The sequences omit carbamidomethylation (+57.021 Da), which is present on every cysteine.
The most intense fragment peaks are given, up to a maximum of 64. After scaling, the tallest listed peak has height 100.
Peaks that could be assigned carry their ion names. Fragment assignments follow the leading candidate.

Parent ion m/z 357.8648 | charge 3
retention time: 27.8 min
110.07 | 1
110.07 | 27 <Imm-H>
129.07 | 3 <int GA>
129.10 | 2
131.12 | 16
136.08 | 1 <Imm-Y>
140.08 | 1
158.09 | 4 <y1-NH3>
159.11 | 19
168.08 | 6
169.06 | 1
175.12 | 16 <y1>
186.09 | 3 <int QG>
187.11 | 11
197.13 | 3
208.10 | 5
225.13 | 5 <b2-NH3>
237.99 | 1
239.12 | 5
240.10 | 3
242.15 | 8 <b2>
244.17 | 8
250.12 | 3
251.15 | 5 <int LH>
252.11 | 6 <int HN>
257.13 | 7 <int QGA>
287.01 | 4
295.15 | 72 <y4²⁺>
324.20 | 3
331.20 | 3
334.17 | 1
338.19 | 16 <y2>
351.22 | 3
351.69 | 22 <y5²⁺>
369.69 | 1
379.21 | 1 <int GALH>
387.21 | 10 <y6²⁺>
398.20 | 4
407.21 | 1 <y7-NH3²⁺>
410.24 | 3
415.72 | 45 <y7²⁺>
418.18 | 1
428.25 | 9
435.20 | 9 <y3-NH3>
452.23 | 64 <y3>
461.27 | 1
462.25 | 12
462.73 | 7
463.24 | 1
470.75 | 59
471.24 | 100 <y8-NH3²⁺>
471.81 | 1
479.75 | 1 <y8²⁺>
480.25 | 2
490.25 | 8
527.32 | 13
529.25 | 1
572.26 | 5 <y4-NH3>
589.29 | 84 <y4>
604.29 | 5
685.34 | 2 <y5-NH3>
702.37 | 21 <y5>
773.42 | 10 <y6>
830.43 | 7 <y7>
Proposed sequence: IQGALHNYR (prob. 99%)
PTMs: none
Chemical formula: C47H74N16O13
Monoisotopic mass: 1070.5621 Da

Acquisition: The biological material was derived from Homo sapiens. Peptides were fragmented with HCD.